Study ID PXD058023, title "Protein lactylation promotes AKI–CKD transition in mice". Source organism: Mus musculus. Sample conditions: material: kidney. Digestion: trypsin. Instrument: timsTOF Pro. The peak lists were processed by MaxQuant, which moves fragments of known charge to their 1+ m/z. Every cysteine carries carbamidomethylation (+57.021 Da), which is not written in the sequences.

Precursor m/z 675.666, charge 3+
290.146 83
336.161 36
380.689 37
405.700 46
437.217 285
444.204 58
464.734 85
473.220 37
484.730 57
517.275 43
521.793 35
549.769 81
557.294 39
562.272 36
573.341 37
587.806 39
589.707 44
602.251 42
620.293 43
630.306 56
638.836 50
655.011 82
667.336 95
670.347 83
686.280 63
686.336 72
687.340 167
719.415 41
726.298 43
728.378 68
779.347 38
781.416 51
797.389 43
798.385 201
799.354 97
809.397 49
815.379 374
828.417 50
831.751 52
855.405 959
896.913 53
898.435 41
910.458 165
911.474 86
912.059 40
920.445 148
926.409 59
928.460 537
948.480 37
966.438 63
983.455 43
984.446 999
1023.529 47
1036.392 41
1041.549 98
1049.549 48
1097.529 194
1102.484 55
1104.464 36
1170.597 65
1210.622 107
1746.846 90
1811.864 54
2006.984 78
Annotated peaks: y2 290.146 | y3 437.217 | b4 444.204 | b6 686.336 | y5 798.385 | b7 815.379 | y6 855.405 | b8-H2O 910.458 | y7-CH4SO 920.445 | b8 928.460 | y7-H2O 966.438 | y7 984.446 | b9-H2O 1023.529 | b9 1041.549 | y8 1097.529 | b10 1170.597 | y9 1210.622
Peptide call: TLNDELEIIEGM[Oxidation]K[hydroxyisobutyryl]FDR [fairly high]
Modifications: oxidation on M12 and hydroxyisobutyrylation on K13 | Elemental formula: C87H141N21O32S | Cleavages seen: 9 of 15 | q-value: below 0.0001 | Species: Mus musculus | Order taken from the database: T1-D4, E5-L6, M12-K13, D15-R16